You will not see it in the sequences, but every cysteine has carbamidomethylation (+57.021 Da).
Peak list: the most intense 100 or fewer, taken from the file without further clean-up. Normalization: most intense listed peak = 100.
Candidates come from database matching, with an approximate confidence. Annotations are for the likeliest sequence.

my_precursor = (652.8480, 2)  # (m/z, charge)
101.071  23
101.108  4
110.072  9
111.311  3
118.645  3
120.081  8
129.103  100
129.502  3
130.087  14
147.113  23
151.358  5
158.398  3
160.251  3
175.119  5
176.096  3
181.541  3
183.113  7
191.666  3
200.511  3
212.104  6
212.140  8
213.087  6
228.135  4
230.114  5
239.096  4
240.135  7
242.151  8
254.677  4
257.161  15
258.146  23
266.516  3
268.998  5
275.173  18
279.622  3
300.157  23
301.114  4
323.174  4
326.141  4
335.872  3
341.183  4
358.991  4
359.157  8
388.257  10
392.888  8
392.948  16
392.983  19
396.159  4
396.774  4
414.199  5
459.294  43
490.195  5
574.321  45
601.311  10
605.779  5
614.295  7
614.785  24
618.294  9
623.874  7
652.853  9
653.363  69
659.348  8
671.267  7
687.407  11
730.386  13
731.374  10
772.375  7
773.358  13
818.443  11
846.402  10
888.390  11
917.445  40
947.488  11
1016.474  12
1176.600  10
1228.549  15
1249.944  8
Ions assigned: 147.113 is y1 | 275.173 is y2 | 388.257 is y3 | 459.294 is y4 | 574.321 is y5 | 687.407 is y6 | 818.443 is y7 | 947.488 is y8 | 1176.600 is y10 | 618.294 is b5 | 731.374 is b6 | 846.402 is b7 | 917.445 is b8 | 129.103 is y1-H2O | 130.087 is y1-NH3 | 257.161 is y2-H2O | 258.146 is y2-NH3 | 212.140 is b2-H2O | 341.183 is b3-NH3 | 101.108 is a1 | 652.853 is prec^2 | 300.157 is int IN(deam)A | 359.157 is int TQE | 490.195 is int TQEM | 101.071 is Q immonium
Sequence: KTQEMIN(deam)ALQK
How sure: 99%
Could also be: none close
Modifications: deamidation on N7
Calculated monoisotopic mass: 1303.6806 Da
Mass error: +0.7 ppm
Matched intensity: 55%
Backbone bonds with an ion: 9 of 10
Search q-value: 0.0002
Source protein: Sec translocon accessory complex subunit YajC (yajC, A0A0B7GY68)
Position in protein: 42-52
Observed mass: 1303.681 Da
Order not fixed by the main ion series: T2-Q3

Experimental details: The sample: organism: Treponema phagedenis; material: cell pellet. The protein sample was treated with trypsin for digestion. Instrument: Q Exactive.